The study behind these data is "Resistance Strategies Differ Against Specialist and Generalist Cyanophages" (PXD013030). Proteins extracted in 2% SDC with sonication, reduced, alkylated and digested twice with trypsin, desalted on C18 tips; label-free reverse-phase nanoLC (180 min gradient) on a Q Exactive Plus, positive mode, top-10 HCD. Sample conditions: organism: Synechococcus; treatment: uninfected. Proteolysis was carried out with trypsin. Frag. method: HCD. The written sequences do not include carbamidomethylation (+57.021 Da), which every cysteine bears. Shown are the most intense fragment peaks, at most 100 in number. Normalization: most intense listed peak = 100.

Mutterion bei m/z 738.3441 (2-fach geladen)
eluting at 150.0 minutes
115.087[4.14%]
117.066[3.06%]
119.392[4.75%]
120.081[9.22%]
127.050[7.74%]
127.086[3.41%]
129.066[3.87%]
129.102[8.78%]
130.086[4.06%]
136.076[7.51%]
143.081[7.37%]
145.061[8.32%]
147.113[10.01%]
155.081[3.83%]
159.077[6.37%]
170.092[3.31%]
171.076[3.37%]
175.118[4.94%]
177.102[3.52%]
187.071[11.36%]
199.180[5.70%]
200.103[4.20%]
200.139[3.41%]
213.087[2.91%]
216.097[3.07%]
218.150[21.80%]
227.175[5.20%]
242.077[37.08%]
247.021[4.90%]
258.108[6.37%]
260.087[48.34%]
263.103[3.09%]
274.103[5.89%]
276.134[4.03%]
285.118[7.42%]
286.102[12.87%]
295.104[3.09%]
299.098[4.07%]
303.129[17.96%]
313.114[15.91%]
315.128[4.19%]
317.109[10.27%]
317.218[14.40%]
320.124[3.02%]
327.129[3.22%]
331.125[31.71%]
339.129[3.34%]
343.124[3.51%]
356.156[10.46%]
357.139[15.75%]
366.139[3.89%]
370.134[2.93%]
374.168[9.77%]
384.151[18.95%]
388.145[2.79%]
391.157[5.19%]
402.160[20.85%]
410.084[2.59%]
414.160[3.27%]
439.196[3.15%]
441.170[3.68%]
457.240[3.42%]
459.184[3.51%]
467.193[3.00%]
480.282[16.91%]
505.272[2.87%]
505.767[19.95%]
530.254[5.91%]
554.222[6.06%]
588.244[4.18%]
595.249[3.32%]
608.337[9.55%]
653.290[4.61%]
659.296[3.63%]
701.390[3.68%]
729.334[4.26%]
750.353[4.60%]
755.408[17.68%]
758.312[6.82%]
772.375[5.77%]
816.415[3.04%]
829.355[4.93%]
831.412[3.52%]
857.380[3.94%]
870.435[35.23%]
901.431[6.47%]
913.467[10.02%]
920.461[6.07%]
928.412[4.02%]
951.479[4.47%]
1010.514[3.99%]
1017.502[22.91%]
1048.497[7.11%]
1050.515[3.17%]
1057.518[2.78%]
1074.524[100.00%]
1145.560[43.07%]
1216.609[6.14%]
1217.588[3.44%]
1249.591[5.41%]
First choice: GSDAAGFDFQYVAK, 0.99
Mods: none
Molecular formula: C67H94N16O22
Mass error: +0.5 ppm
Share of listed intensity explained: 70%
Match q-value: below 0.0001
Assignments:
mz,ion
115.09,int. AA-CO
117.07,a2
120.08,F immonium
127.05,b2-H2O
129.07,int. AG
129.10,y1-H2O
130.09,y1-NH3
136.08,Y immonium
143.08,int. AA
145.06,b2
147.11,y1
159.08,int. DA-CO
187.07,int. DA
200.10,int. AAG
200.14,y2-H2O
218.15,y2
242.08,b3-H2O
258.11,int. DAA
260.09,b3
263.10,int. FD
274.10,int. SDA
276.13,int. FQ
303.13,a4
313.11,b4-H2O
315.13,int. DAAG
317.22,y3
320.12,int. GFD
331.13,b4
374.17,a5
384.15,b5-H2O
402.16,b5
439.20,int. FQY
441.17,b6-H2O
459.18,b6
467.19,int. GFDF
480.28,y4
554.22,int. DFQY
588.24,b7-H2O
608.34,y5
729.33,precursor-H2O^2
755.41,y6
870.44,y7
1017.50,y8
1074.52,y9
1145.56,y10
1216.61,y11